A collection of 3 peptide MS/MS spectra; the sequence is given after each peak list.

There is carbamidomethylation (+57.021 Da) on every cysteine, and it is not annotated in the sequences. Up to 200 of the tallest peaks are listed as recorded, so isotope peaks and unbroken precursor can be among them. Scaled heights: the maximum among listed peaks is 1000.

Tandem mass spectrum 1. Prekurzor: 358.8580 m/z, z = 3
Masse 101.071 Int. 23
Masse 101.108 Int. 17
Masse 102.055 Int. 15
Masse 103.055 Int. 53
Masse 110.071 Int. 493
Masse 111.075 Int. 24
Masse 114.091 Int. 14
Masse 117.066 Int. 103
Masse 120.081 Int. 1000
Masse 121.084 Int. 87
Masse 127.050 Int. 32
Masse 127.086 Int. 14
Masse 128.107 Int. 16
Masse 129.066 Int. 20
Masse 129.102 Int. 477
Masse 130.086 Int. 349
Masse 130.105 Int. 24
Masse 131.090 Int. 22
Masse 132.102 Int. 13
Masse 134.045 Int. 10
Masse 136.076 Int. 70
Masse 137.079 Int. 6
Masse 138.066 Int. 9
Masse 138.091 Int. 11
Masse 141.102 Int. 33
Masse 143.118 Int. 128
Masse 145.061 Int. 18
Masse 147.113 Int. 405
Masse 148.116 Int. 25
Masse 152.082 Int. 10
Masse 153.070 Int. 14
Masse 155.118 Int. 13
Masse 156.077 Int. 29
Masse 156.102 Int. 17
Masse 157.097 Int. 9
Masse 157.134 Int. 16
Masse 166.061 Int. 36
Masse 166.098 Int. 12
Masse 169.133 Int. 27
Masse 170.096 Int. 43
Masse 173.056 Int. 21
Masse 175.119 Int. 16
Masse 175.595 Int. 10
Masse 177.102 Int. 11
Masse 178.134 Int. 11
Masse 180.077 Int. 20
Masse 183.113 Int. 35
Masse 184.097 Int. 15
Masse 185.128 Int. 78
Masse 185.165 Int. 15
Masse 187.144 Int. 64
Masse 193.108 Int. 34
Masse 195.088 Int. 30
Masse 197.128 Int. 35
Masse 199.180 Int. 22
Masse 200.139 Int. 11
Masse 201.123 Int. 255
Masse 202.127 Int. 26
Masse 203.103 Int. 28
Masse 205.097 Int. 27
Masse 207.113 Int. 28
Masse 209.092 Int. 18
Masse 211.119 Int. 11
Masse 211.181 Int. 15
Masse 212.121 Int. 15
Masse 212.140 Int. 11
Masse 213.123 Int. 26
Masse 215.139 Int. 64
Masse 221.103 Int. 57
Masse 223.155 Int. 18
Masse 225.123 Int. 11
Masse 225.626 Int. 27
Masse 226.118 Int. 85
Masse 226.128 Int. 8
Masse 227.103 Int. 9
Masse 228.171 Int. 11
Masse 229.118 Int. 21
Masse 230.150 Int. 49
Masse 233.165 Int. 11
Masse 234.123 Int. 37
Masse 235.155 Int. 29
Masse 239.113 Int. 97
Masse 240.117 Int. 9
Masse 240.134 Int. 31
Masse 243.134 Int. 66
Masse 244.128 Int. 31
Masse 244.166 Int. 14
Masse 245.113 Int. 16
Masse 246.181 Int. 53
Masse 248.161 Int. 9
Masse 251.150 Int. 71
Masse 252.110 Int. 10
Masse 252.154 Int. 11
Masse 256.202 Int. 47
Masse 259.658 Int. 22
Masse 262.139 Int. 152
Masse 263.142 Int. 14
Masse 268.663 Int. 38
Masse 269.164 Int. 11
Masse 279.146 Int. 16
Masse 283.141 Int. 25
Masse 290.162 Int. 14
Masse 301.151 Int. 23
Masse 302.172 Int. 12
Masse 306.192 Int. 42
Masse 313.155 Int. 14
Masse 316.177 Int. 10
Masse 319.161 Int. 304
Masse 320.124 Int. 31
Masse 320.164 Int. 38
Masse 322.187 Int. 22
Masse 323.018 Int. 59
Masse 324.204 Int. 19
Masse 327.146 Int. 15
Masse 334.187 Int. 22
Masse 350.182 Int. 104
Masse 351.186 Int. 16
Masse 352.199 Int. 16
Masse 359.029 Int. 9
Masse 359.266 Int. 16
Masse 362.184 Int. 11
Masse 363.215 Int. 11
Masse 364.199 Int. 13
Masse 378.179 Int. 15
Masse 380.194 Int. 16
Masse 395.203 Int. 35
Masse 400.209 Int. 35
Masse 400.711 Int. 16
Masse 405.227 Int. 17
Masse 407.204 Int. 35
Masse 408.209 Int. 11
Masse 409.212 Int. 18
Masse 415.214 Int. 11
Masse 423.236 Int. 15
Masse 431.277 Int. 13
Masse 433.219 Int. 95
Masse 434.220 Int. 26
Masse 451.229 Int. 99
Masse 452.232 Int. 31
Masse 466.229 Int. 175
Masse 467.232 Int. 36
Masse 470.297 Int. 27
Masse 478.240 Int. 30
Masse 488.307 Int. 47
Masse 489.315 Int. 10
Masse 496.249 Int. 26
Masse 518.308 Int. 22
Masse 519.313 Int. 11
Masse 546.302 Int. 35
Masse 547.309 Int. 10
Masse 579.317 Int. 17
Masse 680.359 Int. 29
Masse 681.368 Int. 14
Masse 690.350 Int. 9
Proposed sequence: ITHINFSDK, 90%
Precursor neutral mass: 1073.552 Da | Order not shown by the fragments: I1-T2, I4-N5, F6-S7
Fragment assignments: {"101.108": "immonium K", "110.071": "immonium H", "111.075": "immonium H M+1", "120.081": "immonium F", "121.084": "immonium F M+1", "129.102": "y1-H2O", "130.086": "y1-NH3", "130.105": "y1-H2O M+1", "131.090": "y1-NH3 M+1", "147.113": "y1", "148.116": "y1 M+1", "187.144": "a2", "197.128": "b2-H2O", "211.119": "int(TH-CO)", "215.139": "b2", "221.103": "int(TH-H2O)", "223.155": "int(HI-CO)", "239.113": "int(TH)", "240.117": "int(TH) M+1", "244.128": "y2-H2O", "245.113": "y2-NH3", "251.150": "int(HI)", "252.154": "int(HI) M+1", "262.139": "y2", "263.142": "y2 M+1", "290.162": "b5^2", "324.204": "a3", "334.187": "b3-H2O", "352.199": "b3", "362.184": "y6^2", "496.249": "y4", "579.317": "b5"}

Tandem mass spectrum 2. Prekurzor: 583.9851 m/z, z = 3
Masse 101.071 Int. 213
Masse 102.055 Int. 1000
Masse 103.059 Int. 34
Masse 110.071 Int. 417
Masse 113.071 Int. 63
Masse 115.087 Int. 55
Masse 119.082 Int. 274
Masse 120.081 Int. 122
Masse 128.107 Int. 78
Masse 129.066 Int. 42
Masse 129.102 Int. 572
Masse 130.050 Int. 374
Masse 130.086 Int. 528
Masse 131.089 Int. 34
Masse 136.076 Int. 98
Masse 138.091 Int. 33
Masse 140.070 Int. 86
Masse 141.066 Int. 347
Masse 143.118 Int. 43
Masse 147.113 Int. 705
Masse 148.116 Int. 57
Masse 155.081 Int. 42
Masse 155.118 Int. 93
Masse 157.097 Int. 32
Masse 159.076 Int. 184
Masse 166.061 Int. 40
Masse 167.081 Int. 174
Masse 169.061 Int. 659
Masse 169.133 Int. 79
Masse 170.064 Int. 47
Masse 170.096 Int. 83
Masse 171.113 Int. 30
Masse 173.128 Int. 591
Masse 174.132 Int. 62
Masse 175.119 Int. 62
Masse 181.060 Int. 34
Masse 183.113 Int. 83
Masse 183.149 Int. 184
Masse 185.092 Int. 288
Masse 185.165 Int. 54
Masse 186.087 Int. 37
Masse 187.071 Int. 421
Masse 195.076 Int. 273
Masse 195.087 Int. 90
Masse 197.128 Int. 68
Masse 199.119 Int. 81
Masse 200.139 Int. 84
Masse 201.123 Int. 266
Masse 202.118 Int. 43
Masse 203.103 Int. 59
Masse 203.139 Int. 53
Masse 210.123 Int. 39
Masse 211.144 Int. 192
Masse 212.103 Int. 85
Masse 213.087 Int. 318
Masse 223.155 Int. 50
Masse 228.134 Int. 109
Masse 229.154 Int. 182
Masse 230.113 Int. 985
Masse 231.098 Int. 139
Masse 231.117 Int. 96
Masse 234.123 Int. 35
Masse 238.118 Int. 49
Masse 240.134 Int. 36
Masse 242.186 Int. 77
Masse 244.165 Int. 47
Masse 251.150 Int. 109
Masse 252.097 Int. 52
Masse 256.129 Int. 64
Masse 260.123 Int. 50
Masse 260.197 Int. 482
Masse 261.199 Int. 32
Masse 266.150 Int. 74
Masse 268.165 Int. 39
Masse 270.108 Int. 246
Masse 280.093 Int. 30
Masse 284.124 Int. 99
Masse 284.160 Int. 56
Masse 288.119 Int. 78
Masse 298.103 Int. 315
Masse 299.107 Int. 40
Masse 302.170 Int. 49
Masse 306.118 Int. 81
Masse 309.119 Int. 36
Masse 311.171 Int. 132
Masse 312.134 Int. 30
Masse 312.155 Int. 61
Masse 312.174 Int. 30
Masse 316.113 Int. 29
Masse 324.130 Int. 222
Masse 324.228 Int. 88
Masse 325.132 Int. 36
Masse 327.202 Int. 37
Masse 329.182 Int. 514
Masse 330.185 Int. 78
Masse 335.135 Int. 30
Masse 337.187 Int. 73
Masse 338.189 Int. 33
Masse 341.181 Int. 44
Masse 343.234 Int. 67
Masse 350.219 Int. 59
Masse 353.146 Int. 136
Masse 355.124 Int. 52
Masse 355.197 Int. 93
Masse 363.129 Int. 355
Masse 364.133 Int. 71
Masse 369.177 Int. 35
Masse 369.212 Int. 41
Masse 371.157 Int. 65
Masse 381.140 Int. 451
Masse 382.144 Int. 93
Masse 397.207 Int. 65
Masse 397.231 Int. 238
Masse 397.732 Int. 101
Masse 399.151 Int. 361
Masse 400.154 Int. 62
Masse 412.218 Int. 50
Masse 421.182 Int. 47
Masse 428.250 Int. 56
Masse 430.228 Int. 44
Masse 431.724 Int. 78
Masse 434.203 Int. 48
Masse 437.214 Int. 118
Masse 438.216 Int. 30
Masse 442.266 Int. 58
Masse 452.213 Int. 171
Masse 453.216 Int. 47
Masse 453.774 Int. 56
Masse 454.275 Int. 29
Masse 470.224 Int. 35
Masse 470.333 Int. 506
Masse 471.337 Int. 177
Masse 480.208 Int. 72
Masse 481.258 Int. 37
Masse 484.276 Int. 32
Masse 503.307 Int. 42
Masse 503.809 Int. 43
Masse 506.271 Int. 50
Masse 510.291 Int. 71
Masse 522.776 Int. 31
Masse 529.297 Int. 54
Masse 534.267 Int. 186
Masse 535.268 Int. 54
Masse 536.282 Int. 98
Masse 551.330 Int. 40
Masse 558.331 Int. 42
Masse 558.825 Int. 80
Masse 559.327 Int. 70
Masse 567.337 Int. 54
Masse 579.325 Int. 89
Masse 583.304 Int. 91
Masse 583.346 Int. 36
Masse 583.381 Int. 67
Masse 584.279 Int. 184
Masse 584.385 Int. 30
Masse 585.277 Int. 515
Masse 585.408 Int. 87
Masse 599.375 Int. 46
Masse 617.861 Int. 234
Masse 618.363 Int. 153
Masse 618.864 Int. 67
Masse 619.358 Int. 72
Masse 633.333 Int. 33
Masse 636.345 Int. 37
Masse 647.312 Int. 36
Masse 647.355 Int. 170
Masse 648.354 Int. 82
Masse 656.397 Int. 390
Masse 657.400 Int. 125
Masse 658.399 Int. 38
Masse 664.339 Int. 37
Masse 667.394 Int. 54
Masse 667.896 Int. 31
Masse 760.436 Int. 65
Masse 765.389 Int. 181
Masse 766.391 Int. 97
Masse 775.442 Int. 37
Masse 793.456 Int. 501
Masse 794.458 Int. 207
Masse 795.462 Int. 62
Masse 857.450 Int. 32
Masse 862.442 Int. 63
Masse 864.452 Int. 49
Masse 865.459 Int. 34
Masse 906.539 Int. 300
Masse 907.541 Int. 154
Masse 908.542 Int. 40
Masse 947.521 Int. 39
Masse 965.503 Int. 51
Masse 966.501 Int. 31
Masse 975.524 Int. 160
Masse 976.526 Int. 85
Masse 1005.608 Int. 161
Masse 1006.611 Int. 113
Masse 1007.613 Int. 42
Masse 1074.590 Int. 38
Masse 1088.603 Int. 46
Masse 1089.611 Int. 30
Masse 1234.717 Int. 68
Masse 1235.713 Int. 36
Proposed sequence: EGETVTQVIHGEPIIK, 99%
Precursor neutral mass: 1748.933 Da | Order not shown by the fragments: E1-G2, P13-I14
Fragment assignments: {"101.071": "immonium Q", "102.055": "a1", "103.059": "a1 M+1", "110.071": "immonium H", "129.102": "y1-H2O", "130.086": "y1-NH3", "131.089": "y1-NH3 M+1", "147.113": "y1", "148.116": "y1 M+1", "159.076": "a2", "169.061": "b2-H2O", "170.064": "b2-H2O M+1", "187.071": "b2", "242.186": "y2-H2O", "260.197": "y2", "261.199": "y2 M+1", "284.124": "int(GEP)", "284.160": "int(TVT-H2O)", "288.119": "a3", "298.103": "b3-H2O", "299.107": "b3-H2O M+1", "302.170": "int(TVT)", "306.118": "int(HGE-H2O)", "311.171": "int(VTQ-H2O)", "312.174": "int(VTQ-H2O) M+1", "316.113": "b3", "324.130": "int(HGE)", "324.228": "int(PII)", "325.132": "int(HGE) M+1", "329.182": "int(VTQ)", "330.185": "int(VTQ) M+1", "350.219": "int(VIH)", "397.207": "int(GEPI)", "397.231": "y7^2", "397.732": "y7^2 M+1", "399.151": "b4-H2O", "400.154": "b4-H2O M+1", "421.182": "int(HGEP)", "428.250": "int(VTQV)", "430.228": "int(TVTQ)", "437.214": "int(IHGE)", "438.216": "int(IHGE) M+1", "442.266": "int(TQVI)", "453.774": "y8^2", "454.275": "y8^2 M+1", "470.333": "y4", "471.337": "y4 M+1", "503.307": "y9^2", "503.809": "y9^2 M+1", "558.331": "y10-H2O^2", "558.825": "y10-NH3^2", "559.327": "y10-NH3^2 M+1", "567.337": "y10^2", "599.375": "y5", "617.861": "y11^2", "618.363": "y11^2 M+1", "618.864": "y11^2 M+2", "656.397": "y6", "657.400": "y6 M+1", "658.399": "y6 M+2", "667.394": "y12^2", "667.896": "y12^2 M+1", "775.442": "y7-H2O", "793.456": "y7", "794.458": "y7 M+1", "795.462": "y7 M+2", "906.539": "y8", "907.541": "y8 M+1", "908.542": "y8 M+2", "1005.608": "y9", "1006.611": "y9 M+1", "1007.613": "y9 M+2", "1234.717": "y11", "1235.713": "y11 M+1"}

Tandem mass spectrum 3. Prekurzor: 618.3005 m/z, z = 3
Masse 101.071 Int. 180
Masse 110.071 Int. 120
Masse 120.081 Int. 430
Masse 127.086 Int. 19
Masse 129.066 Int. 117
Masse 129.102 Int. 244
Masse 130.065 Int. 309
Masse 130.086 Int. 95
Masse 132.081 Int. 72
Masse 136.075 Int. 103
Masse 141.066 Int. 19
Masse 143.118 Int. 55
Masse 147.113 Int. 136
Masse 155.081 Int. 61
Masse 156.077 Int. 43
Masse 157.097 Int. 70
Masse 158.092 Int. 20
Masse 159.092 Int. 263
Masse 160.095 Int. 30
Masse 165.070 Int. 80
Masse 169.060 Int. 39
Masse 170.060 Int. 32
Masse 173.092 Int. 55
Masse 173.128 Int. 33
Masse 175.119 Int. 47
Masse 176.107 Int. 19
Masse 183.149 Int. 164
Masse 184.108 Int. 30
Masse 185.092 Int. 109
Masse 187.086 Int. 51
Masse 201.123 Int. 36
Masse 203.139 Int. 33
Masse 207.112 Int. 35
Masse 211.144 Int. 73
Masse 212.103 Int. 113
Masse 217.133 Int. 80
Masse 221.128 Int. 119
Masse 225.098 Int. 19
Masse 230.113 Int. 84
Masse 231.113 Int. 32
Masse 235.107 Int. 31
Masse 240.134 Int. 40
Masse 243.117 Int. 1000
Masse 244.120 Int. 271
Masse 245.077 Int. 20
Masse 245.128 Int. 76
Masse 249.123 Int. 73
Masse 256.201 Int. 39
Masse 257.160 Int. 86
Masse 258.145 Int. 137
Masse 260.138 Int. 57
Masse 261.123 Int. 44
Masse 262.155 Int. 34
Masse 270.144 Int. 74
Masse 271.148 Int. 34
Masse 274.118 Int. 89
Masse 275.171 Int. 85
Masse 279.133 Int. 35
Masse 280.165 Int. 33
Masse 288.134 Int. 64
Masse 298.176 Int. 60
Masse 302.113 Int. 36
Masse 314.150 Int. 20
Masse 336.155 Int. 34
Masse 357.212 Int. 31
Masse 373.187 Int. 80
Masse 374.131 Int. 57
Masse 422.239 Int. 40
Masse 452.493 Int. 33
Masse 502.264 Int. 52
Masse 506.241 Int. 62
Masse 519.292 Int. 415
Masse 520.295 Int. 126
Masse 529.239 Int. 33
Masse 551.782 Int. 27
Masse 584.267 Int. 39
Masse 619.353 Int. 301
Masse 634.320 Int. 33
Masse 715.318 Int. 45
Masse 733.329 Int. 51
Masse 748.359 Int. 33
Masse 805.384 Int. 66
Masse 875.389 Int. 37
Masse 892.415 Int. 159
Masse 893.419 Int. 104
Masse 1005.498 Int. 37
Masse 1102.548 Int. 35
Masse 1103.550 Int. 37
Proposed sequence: GATFTWSPLSGNDPFQK, 99%
Precursor neutral mass: 1851.880 Da | Order not shown by the fragments: G1-A2, F4-S7
Fragment assignments: {"101.071": "a2", "120.081": "immonium F", "129.066": "b2", "129.102": "y1-H2O", "130.086": "y1-NH3", "147.113": "y1", "159.092": "immonium W", "160.095": "immonium W M+1", "212.103": "b3-H2O", "230.113": "b3", "257.160": "y2-H2O", "258.145": "y2-NH3", "275.171": "y2", "280.165": "int(SPL-H2O)", "298.176": "int(SPL)", "373.187": "int(PFQ)", "374.131": "int(SGND)", "422.239": "y3", "502.264": "y4-NH3", "519.292": "y4", "520.295": "y4 M+1", "551.782": "y10^2", "584.267": "int(PLSGND)", "634.320": "y5", "733.329": "b7-H2O", "748.359": "y6", "805.384": "y7", "875.389": "y8-NH3", "892.415": "y8", "893.419": "y8 M+1", "1005.498": "y9", "1102.548": "y10", "1103.550": "y10 M+1"}

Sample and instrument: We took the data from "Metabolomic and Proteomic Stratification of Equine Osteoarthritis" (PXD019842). Sample: Equus caballus. The digestion used trypsin. The instrument used was Q Exactive.